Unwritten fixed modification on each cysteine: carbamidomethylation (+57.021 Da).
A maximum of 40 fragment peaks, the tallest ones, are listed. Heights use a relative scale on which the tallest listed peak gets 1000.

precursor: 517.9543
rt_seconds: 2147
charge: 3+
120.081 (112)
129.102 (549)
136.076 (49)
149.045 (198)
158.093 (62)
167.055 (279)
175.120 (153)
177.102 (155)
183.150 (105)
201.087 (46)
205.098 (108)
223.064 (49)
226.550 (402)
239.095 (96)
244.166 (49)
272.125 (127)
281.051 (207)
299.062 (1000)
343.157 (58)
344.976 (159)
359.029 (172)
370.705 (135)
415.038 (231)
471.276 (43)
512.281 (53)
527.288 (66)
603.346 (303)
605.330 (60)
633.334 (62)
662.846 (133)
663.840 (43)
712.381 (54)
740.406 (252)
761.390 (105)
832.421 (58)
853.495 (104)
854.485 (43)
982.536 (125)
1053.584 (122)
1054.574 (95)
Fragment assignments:
y1-NH3 158.093
y1 175.120
int(VN[Deamidated]G) 272.125
y6 2+ 370.705
parent-NH3 3+ 512.281
y9 2+ 527.288
y5 603.346
y11 2+ 605.330
y12 2+ 662.846
y13 2+ 712.381
y6 740.406
y7 853.495
y8 982.536
y9 1053.584
Hits:
  KVN[Deamidated]GVAELHSELVR (almost certain)
Elemental formula: C67H114N20O22 | Calculated monoisotopic mass: 1550.8417 Da | Bond coverage: 9 of 13

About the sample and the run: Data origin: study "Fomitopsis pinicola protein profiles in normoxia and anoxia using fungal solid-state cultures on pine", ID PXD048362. Species: Fomitopsis pinicola. The peptides result from digestion with trypsin. The measurements were made on Orbitrap Exploris 480.